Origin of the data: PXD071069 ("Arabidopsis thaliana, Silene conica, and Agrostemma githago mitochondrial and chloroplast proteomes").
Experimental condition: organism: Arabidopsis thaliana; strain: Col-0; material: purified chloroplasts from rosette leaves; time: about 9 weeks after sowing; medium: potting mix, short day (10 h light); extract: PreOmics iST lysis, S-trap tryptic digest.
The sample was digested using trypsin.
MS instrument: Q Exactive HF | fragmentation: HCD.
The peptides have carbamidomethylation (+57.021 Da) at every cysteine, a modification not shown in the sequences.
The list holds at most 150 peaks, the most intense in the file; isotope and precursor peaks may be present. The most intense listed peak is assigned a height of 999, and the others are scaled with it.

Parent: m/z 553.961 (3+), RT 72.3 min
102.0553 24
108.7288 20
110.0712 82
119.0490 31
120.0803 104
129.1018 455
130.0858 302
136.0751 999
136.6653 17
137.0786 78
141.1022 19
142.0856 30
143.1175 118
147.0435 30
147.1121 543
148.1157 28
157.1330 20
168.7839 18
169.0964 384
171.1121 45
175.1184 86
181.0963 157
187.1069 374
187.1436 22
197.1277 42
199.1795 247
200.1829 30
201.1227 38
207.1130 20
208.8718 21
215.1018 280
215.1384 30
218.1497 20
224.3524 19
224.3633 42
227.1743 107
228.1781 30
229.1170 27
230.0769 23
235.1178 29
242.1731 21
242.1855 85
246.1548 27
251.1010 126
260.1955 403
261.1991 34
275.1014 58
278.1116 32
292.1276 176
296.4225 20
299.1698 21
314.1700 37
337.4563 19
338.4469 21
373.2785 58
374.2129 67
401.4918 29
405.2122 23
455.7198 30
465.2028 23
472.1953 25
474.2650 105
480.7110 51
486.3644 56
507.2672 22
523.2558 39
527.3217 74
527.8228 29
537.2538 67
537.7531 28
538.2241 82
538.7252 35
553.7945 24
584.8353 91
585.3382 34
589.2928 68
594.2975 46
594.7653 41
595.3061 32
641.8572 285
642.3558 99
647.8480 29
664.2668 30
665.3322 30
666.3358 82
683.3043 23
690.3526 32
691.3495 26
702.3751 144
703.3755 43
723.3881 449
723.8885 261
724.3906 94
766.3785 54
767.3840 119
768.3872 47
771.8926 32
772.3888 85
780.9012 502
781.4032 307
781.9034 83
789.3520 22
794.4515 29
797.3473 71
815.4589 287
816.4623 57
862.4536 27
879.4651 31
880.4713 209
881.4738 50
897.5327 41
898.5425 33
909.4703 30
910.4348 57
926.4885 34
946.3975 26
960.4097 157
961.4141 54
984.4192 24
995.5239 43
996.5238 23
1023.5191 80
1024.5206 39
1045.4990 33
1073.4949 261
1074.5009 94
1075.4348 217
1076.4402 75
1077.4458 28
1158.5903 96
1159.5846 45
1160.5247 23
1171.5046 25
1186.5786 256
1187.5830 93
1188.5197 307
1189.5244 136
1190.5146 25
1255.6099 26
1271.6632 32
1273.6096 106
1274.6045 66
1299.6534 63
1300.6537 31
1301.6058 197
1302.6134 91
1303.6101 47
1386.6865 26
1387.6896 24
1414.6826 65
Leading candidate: VDYNDRPNAELIIK
Match probability: 0.99
Next best: none found
Chemical formula: C73H118N20O24 | Intensity explained: 45% | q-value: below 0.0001 | Precursor neutral mass: 1658.861 Da
Explained peaks:
- y1+, 147.1121
- y2+, 260.1955
- y3+, 373.2785
- y3++, 187.1436
- y4+, 486.3644
- y8+, 897.5327
- y9++, 527.3217
- y10++, 584.8353
- y11++, 641.8572
- y12++, 723.3881
- y13++, 780.9012
- b2+, 215.1018
- y1-H2O+, 129.1018
- y1-NH3+, 130.0858
- y2-H2O+, 242.1855
- y13-H2O++, 771.8926
- y13-NH3++, 772.3888
- a2+, 187.1069
- internal-ND, 230.0769
- internal-YN, 278.1116
- internal-AEL, 314.1700
- imm E, 102.0553
- imm Y, 136.0751
- imm Y 13C, 137.0786
- y1+ 13C, 148.1157
- y2+ 13C, 261.1991
- y9++ 13C, 527.8228
- y10++ 13C, 585.3382
- y11++ 13C, 642.3558
- y12++ 13C, 723.8885
- y12++ 13C2, 724.3906
- y13++ 13C, 781.4032
- y13++ 13C2, 781.9034
- y8+ 13C, 898.5425
Looks chimeric with: IILTASGGAFR, charge 2, m/z 553.32; its peaks: y1+ 175.1184, b2+ 227.1743, y5+ 507.2672, y6+ 594.2975, y7+ 665.3322, y8+ 766.3785, y9+ 879.4651